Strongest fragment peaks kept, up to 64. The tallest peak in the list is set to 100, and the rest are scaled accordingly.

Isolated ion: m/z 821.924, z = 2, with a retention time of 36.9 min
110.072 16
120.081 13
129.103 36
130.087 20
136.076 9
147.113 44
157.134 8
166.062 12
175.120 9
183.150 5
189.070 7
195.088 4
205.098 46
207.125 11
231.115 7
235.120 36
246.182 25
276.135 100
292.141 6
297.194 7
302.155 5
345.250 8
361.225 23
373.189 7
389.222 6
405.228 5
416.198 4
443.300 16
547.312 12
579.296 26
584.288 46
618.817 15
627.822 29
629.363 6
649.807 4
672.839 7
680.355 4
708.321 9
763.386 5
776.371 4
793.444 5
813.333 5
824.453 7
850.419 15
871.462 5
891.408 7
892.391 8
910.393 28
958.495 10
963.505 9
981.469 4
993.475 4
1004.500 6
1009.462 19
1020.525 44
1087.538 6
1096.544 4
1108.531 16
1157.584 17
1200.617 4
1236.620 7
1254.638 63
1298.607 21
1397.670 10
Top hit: FGAIPHGLSTDSDVVK [99%]
Formula: C73H115N19O24
Theoretical neutral mass: 1641.8362 Da
Share of listed intensity explained: 70%
Cleavages seen: 12 of 15
Precursor neutral mass: 1641.833 Da
Peaks accounted for: y1 (147.113), y2 (246.182), y3 (345.250), y5 (547.312), y7 (763.386), y8 (850.419), y9 (963.505), y10 (1020.525), y11 (1157.584), y11++ (579.296), y12 (1254.638), y12++ (627.822), b2 (205.098), b3 (276.135), b4 (389.222), b7 (680.355), b8 (793.444), b11 (1096.544), b13 (1298.607), b13++ (649.807), b14 (1397.670), y1-H2O (129.103), y1-NH3 (130.087), y12-H2O (1236.620), y12-H2O++ (618.817), a4 (361.225), internal-HG (195.088), internal-PH-CO (207.125), internal-PH (235.120), internal-PHG (292.141), internal-IPHG (405.228), imm(H) (110.072), imm(F) (120.081)

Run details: The protease here was trypsin. Fragmented using HCD.